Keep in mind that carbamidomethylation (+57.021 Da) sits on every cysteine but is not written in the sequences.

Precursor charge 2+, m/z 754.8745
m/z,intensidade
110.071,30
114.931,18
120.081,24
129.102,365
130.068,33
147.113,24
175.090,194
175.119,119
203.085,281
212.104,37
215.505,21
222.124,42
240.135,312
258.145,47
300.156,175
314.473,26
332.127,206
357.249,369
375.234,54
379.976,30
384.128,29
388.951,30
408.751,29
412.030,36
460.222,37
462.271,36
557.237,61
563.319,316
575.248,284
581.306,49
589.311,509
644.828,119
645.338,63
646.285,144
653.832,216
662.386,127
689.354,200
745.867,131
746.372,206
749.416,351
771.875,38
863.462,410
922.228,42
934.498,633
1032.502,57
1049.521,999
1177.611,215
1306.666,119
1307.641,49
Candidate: MAEKDANSVTSSLR - 0.99
Modified residues: none
Elemental formula: C60H105N19O24S
Precursor mass error: +2.9 ppm
Bond coverage: 12 of 13
Residues the ladder does not order: S12-L13
Explained peaks: [(175.119, "y1"), (375.234, "y3"), (462.271, "y4"), (563.319, "y5"), (662.386, "y6"), (749.416, "y7"), (863.462, "y8"), (934.498, "y9"), (1049.521, "y10"), (1177.611, "y11"), (589.311, "y11²⁺"), (1306.666, "y12"), (653.832, "y12²⁺"), (689.354, "y13²⁺"), (203.085, "b2"), (332.127, "b3"), (460.222, "b4"), (575.248, "b5"), (646.285, "b6"), (1032.502, "y10-NH3"), (644.828, "y12-H2O²⁺"), (557.237, "b5-H2O"), (175.090, "a2"), (745.867, "precursor-H2O²⁺"), (746.372, "precursor-NH3²⁺"), (240.135, "int EK-H2O"), (258.145, "int EK")]

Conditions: The sample was sourced from Homo sapiens. Peptide fragmentation: HCD.